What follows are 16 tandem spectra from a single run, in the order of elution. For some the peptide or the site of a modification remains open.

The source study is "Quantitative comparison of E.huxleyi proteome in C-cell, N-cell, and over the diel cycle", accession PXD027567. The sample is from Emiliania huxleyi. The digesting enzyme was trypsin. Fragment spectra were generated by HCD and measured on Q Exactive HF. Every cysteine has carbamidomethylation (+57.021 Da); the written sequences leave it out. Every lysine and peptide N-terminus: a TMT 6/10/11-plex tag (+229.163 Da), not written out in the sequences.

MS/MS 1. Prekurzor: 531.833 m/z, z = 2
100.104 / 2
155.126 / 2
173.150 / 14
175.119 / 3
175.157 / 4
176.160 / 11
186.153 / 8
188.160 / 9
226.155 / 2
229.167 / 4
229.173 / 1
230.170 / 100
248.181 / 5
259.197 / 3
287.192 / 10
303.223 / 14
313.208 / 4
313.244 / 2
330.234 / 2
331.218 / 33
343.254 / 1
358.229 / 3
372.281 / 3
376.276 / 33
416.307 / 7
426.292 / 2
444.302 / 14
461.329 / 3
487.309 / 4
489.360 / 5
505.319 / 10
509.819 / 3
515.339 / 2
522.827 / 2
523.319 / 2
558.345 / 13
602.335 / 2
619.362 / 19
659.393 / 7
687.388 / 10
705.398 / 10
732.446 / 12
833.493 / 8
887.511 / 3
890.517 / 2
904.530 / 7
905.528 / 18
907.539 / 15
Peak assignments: no ion series assigned
Peptide call: not identified

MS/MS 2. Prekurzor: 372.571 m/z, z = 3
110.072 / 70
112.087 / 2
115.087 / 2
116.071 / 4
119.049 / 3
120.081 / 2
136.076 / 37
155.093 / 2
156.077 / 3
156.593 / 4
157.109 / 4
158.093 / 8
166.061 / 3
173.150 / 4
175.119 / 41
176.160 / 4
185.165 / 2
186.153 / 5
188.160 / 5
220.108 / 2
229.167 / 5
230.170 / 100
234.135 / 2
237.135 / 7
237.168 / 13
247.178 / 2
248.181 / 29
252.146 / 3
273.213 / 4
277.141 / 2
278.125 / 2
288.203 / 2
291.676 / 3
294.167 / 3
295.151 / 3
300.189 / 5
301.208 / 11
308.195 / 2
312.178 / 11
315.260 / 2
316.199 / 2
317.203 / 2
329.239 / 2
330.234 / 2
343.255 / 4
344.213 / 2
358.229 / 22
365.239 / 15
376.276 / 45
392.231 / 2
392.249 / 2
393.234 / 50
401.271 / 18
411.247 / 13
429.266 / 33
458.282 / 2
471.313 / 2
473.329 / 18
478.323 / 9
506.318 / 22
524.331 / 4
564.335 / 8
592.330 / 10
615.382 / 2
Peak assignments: no ion series assigned
Peptide call: unidentified

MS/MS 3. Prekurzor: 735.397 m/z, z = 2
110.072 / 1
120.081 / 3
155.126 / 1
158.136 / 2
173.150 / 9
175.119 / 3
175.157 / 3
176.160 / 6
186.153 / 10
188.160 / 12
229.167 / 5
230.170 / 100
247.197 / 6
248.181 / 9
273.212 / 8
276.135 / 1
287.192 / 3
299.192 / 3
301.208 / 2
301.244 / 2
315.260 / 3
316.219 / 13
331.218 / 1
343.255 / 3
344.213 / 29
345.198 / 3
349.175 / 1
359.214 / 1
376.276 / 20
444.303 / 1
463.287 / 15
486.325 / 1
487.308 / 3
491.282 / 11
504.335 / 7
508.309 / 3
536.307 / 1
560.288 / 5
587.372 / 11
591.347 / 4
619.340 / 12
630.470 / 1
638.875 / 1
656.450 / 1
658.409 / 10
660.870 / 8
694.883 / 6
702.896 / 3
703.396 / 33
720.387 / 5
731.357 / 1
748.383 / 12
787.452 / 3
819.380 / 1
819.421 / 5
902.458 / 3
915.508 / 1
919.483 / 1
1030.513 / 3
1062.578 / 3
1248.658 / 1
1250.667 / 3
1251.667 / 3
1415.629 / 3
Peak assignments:
- 376.28: y(1) +K
- 504.34: y(2) +Q
- 344.21: b(1) +N
- 491.28: b(2) +F
- 619.34: b(3) +Q
- 748.38: b(4) +E
- 819.42: b(5) +A
- 486.33: y(2)-H2O
- 487.31: y(2)-NH3
- 587.37: y(3)-CH4SO
- 658.41: y(4)-CH4SO
- 787.45: y(5)-CH4SO
- 915.51: y(6)-CH4SO
- 1062.58: y(7)-CH4SO
- 731.36: b(4)-NH3
- 902.46: b(6)-CH4SO
- 1030.51: b(7)-CH4SO
- 316.22: a(1)
- 463.29: a(2)
- 591.35: a(3)
- 720.39: a(4)
- 703.40: precursor-CH4SO²⁺
- 120.08: imm(F)
- 230.17: whole tag
Peptide call: NFQEAM(+15.99)QK (prob. 95%)
PTMs: oxidation on M6 | Matched intensity: 68% | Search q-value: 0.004

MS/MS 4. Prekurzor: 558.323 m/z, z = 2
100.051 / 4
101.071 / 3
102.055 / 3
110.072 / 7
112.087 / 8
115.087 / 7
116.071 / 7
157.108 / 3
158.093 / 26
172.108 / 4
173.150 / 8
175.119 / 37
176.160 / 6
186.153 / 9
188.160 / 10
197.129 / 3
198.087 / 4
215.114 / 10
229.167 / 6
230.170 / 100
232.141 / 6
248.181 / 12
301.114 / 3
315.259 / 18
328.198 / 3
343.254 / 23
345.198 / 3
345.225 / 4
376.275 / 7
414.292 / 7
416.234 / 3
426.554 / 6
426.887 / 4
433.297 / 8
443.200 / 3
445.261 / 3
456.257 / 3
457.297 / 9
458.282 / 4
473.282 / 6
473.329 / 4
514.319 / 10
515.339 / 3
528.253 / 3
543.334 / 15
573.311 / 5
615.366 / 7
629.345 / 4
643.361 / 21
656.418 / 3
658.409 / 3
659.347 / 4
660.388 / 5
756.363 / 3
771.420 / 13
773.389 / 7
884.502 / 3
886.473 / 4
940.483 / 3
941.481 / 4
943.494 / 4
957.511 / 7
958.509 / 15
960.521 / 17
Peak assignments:
- 175.12: y(1) +R
- 232.14: y(2) +G
- 345.23: y(3) +L
- 473.28: y(4) +Q
- 659.35: y(6) +GE
- 773.39: y(7) +N
- 343.25: b(1) +L
- 457.30: b(2) +N
- 514.32: b(3) +G
- 643.36: b(4) +E
- 771.42: b(5) +Q
- 884.50: b(6) +L
- 157.11: y(1)-H2O
- 158.09: y(1)-NH3
- 215.11: y(2)-NH3
- 328.20: y(3)-NH3
- 456.26: y(4)-NH3
- 756.36: y(7)-NH3
- 315.26: a(1)
- 615.37: a(4)
- 301.11: internal-NGE
- 101.07: imm(Q)
- 102.06: imm(E)
- 112.09: imm(R-NH3)
- 230.17: whole tag
Peptide call: LNGEQLGR (prob. 98%)
PTMs: only the fixed ones | Matched intensity: 59% | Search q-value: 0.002 | From protein: Uncharacterized protein (EMIHUDRAFT_455078, R1DLJ1) | Protein's organism: Emiliania huxleyi

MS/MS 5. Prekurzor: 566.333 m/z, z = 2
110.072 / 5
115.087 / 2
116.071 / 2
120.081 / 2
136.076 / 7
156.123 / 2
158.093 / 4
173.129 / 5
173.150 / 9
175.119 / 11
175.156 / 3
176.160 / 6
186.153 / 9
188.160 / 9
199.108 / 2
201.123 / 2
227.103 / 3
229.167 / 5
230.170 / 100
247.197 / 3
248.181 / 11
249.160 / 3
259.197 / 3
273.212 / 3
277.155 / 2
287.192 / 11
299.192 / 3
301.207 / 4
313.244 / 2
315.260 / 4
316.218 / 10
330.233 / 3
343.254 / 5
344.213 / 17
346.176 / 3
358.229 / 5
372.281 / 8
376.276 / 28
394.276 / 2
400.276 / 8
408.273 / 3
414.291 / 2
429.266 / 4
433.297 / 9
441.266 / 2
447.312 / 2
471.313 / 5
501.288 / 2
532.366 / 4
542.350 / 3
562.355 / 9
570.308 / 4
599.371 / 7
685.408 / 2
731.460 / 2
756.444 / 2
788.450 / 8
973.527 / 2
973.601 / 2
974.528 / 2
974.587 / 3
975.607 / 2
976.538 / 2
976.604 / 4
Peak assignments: no ion series assigned
Peptide call: no confident match

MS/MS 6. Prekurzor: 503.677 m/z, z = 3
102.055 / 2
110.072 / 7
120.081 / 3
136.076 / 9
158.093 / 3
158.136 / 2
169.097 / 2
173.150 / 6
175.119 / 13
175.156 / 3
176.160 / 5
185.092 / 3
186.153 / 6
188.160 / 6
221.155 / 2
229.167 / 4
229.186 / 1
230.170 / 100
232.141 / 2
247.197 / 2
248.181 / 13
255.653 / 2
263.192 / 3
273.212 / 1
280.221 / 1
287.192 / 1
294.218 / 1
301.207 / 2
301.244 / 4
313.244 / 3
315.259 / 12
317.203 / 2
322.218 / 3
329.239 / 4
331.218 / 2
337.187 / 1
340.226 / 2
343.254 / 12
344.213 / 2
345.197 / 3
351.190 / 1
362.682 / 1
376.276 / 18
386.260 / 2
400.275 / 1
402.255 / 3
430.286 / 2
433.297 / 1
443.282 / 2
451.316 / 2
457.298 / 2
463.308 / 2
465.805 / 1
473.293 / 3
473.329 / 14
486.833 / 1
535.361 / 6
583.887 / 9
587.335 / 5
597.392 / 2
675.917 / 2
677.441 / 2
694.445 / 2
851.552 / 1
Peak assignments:
- 376.28: y(1) +K
- 473.33: y(2) +P
- 451.32: y(4)²⁺ +AK
- 486.83: y(5)²⁺ +A
- 535.36: y(6)²⁺ +P
- 583.89: y(7)²⁺ +P
- 343.25: b(1) +L
- 315.26: a(1)
- 337.19: internal-PPAA
- 597.39: internal-PAAK
- 694.45: internal-PPAAK
- 230.17: whole tag
Peptide call: LPPAAKPK (prob. 90%)
PTMs: only the fixed ones | Matched intensity: 53% | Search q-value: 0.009 | From protein: aspartate--tRNA ligase (EMIHUDRAFT_415539, R1EM78) | Protein's organism: Emiliania huxleyi

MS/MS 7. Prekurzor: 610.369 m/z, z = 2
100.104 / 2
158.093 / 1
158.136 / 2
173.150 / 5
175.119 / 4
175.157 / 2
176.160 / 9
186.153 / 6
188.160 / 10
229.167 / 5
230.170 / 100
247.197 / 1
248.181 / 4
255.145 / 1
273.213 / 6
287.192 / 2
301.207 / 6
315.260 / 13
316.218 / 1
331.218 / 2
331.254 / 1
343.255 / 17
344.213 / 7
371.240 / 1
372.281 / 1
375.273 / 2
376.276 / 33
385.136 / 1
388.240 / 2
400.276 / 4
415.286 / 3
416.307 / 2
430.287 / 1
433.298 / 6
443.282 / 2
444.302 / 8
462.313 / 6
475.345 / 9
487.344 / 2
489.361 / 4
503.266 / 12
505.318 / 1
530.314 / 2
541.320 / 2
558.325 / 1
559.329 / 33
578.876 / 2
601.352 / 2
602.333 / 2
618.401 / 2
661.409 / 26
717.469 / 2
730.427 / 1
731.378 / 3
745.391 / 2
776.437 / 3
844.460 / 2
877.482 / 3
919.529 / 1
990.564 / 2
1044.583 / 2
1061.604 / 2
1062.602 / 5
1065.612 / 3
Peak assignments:
- 376.28: y(1) +K
- 489.36: y(2) +L
- 618.40: y(3) +E
- 717.47: y(4) +V
- 919.53: y(6) +SD
- 301.21: b(1) +A
- 388.24: b(2) +S
- 503.27: b(3) +D
- 602.33: b(4) +V
- 731.38: b(5) +E
- 844.46: b(6) +L
- 273.21: a(1)
- 230.17: whole tag
Peptide call: ASDVELK (prob. 90%)
PTMs: only the fixed ones | Matched intensity: 42% | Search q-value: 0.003

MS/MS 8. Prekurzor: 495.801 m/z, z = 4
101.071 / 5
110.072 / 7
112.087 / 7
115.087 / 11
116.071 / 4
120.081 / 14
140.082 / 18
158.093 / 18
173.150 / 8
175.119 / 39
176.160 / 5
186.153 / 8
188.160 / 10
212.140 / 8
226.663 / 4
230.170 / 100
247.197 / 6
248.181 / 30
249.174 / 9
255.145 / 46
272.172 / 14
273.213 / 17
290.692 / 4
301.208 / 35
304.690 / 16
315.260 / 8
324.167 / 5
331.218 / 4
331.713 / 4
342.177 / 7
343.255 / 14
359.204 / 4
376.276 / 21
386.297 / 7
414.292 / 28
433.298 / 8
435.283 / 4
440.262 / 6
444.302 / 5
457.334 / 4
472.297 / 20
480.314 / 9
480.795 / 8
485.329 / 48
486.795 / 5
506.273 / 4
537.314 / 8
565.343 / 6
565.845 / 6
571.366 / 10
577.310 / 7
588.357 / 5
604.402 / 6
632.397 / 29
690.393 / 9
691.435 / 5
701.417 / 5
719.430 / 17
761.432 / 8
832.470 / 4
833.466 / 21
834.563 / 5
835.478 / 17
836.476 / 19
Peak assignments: no ion series assigned
Peptide call: unidentified

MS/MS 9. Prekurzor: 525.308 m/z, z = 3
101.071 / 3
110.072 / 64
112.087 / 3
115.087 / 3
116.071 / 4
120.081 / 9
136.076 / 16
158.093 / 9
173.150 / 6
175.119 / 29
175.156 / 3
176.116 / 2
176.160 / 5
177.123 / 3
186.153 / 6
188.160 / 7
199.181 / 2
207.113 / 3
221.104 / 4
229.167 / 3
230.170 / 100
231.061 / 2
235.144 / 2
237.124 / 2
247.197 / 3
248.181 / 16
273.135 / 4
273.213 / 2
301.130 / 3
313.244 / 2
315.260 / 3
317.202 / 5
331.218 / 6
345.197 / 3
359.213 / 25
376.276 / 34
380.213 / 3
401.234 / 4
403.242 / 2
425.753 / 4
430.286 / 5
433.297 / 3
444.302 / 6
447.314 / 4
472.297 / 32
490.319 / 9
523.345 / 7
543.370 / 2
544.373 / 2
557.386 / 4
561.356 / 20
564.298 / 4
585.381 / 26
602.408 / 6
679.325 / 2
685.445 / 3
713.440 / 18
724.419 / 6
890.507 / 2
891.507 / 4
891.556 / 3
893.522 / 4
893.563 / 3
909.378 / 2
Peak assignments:
- 376.28: y(1) +K
- 490.32: y(2) +N
- 561.36: y(3) +A
- 724.42: y(4) +Y
- 359.21: b(1) +E
- 472.30: b(2) +L
- 585.38: b(3) +L
- 713.44: b(4) +Q
- 425.75: b(5)²⁺ +H
- 331.22: a(1)
- 444.30: a(2)
- 557.39: a(3)
- 685.45: a(4)
- 273.14: internal-HY-CO
- 301.13: internal-HY
- 101.07: imm(Q)
- 110.07: imm(H)
- 136.08: imm(Y)
- 230.17: whole tag
Peptide call: ELLQHYANK (prob. 98%)
PTMs: only the fixed ones | Matched intensity: 65% | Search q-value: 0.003 | From protein: Transketolase (TK, R1FB68) | Protein's organism: Emiliania huxleyi
Probable second peptide in the scan: GGGYDDDAAFK/3 at m/z 525.27, with b(3) 401.23, y(2) 523.35, b(4) 564.30, b(5) 679.33, b(7) 909.38

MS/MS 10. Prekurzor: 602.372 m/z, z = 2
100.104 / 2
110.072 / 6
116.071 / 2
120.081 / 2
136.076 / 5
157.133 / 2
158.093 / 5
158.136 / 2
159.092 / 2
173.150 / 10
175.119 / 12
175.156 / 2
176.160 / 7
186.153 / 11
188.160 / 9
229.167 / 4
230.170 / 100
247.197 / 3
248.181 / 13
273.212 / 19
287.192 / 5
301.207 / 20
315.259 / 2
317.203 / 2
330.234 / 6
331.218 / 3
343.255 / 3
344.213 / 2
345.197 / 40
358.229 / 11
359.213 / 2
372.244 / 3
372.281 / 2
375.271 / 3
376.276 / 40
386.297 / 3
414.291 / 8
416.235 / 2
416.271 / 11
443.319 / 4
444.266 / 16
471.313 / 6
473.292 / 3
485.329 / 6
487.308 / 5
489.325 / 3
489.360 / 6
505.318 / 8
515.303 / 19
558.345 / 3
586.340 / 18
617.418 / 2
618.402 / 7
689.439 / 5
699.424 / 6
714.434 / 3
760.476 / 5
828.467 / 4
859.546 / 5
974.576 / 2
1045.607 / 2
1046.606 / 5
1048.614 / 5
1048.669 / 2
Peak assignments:
- 376.28: y(1) +K
- 505.32: y(2) +E
- 618.40: y(3) +L
- 689.44: y(4) +A
- 760.48: y(5) +A
- 859.55: y(6) +V
- 345.20: b(1) +D
- 444.27: b(2) +V
- 515.30: b(3) +A
- 586.34: b(4) +A
- 699.42: b(5) +L
- 828.47: b(6) +E
- 317.20: a(1)
- 416.27: a(2)
- 487.31: a(3)
- 558.35: a(4)
- 230.17: whole tag
Peptide call: DVAALEK (prob. 90%)
PTMs: only the fixed ones | Matched intensity: 55% | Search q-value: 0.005

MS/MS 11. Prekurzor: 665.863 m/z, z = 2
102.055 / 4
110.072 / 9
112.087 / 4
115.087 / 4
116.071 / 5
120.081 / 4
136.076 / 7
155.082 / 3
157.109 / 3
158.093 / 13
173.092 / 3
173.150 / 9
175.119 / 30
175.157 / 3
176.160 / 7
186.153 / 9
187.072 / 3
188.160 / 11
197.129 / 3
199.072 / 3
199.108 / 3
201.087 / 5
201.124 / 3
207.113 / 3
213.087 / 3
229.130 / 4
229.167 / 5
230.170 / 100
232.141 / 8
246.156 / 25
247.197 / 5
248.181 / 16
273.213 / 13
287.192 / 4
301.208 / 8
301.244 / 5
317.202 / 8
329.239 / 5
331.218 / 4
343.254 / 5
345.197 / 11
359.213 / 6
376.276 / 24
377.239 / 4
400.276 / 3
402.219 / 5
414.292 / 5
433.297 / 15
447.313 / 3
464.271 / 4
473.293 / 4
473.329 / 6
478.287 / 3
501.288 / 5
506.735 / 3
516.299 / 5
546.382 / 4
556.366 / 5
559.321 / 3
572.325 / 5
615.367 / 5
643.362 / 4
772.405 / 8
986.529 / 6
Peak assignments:
- 175.12: y(1) +R
- 246.16: y(2) +A
- 559.32: y(5) +LAE
- 986.53: y(10)
- 345.20: b(1) +D
- 402.22: b(2) +G
- 501.29: b(3) +V
- 572.33: b(4) +A
- 643.36: b(5) +A
- 772.41: b(6) +E
- 157.11: y(1)-H2O
- 158.09: y(1)-NH3
- 229.13: y(2)-NH3
- 317.20: a(1)
- 473.29: a(3)
- 615.37: a(5)
- 102.06: imm(E)
- 112.09: imm(R-NH3)
- 230.17: whole tag
Peptide call: DGVAAELAEAR (prob. 95%)
PTMs: only the fixed ones | Matched intensity: 48% | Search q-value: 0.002 | From protein: Uncharacterized protein (EHUX00137_LOCUS26794, A0A7S3WLS4) | Protein's organism: Emiliania huxleyi

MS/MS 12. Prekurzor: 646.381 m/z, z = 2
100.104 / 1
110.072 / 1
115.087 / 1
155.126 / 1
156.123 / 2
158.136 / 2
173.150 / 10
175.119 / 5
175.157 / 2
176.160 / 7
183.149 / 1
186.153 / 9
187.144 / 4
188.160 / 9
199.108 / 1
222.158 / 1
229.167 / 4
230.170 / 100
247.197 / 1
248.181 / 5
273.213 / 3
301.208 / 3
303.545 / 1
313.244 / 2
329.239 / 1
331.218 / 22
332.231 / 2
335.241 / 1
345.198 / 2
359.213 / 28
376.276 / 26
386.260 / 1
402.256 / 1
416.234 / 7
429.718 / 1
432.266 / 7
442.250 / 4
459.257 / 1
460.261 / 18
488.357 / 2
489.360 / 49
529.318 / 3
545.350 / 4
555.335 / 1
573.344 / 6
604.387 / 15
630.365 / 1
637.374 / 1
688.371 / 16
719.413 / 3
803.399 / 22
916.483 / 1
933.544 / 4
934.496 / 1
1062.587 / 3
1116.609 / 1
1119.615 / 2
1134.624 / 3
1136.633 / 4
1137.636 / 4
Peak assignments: no ion series assigned
Peptide call: no peptide assigned

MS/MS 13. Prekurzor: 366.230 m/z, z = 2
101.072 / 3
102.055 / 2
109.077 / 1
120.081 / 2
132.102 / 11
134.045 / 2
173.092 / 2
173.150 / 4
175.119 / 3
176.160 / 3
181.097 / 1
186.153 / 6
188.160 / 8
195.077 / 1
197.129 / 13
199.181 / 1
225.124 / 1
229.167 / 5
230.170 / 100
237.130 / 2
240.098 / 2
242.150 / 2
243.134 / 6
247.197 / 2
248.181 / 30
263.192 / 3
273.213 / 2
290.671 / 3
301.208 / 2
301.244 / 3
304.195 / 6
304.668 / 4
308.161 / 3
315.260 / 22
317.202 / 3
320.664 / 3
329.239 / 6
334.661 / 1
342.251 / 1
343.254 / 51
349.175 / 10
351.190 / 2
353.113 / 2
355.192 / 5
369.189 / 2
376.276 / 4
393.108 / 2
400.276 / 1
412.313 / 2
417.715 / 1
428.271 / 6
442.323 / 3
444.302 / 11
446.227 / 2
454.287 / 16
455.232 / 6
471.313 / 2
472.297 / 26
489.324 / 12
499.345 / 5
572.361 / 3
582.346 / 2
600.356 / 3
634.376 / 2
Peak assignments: no ion series assigned
Peptide call: no reliable match

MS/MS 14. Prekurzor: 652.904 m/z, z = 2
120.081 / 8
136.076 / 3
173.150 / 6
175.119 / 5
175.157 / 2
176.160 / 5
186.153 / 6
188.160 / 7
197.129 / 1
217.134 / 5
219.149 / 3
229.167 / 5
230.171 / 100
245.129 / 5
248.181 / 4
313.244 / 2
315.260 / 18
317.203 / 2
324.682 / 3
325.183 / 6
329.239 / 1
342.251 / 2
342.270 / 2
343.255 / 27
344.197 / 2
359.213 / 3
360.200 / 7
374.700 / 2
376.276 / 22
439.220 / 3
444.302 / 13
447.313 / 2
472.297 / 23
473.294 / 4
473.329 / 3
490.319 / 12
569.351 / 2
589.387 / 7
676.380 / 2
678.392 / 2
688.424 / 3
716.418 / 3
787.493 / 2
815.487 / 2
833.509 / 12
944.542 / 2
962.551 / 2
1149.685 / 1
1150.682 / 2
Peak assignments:
- 376.28: y(1) +K
- 490.32: y(2) +N
- 589.39: y(3) +V
- 833.51: y(5) +PF
- 962.55: y(6) +E
- 343.26: b(1) +L
- 472.30: b(2) +E
- 569.35: b(3) +P
- 716.42: b(4) +F
- 815.49: b(5) +V
- 473.29: y(2)-NH3
- 944.54: y(6)-H2O
- 315.26: a(1)
- 444.30: a(2)
- 688.42: a(4)
- 787.49: a(5)
- 217.13: internal-PF-CO
- 245.13: internal-PF
- 344.20: internal-PFV
- 120.08: imm(F)
- 230.17: whole tag
Peptide call: LEPFVNK (prob. 85%) or anything else (prob. 15%)
PTMs: only the fixed ones | Matched intensity: 75% | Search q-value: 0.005

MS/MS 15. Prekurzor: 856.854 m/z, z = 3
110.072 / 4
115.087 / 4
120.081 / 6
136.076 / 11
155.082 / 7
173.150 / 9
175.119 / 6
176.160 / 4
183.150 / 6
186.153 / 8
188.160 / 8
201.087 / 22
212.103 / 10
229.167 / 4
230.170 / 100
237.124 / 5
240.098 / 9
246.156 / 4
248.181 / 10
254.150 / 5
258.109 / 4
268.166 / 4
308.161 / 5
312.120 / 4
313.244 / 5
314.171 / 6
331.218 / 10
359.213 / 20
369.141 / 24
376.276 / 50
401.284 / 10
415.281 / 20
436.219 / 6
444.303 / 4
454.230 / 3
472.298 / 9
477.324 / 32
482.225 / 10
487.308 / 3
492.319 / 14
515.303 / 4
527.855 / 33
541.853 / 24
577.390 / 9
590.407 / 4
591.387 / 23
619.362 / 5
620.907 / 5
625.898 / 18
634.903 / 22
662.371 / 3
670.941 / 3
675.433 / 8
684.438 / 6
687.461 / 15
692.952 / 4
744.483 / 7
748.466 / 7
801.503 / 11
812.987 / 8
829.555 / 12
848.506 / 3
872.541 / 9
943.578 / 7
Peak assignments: no ion series assigned
Peptide call: no reliable match

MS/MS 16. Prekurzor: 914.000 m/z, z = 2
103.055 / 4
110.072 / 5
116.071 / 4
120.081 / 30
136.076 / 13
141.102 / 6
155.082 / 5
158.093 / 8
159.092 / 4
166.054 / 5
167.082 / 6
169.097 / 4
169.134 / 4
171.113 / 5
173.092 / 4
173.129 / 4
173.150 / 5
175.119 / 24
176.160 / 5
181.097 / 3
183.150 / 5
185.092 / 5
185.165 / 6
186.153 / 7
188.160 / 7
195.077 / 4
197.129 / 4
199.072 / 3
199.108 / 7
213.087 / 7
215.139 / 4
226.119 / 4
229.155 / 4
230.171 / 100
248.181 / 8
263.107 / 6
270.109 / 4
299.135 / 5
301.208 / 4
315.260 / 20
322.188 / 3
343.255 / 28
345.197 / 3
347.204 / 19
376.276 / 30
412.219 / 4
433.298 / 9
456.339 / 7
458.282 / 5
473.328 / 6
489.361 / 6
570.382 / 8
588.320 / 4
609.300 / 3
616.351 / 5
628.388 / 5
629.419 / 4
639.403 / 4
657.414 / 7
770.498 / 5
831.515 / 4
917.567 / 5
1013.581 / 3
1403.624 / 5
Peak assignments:
- 175.12: y(1) +R
- 347.20: y(3) +TA
- 609.30: y(5) +FD
- 343.26: b(1) +L
- 456.34: b(2) +L
- 570.38: b(3) +N
- 657.41: b(4) +S
- 770.50: b(5) +I
- 917.57: b(6) +F
- 158.09: y(1)-NH3
- 639.40: b(4)-H2O
- 315.26: a(1)
- 629.42: a(4)
- 120.08: imm(F)
- 230.17: whole tag
Peptide call: LLNSIFATEFDTAR (prob. 95%)
PTMs: only the fixed ones | Matched intensity: 50% | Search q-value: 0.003 | From protein: Guanylate-binding protein N-terminal domain-containing protein (EHUX00137_LOCUS37742, A0A7S3TFN0) | Protein's organism: Emiliania huxleyi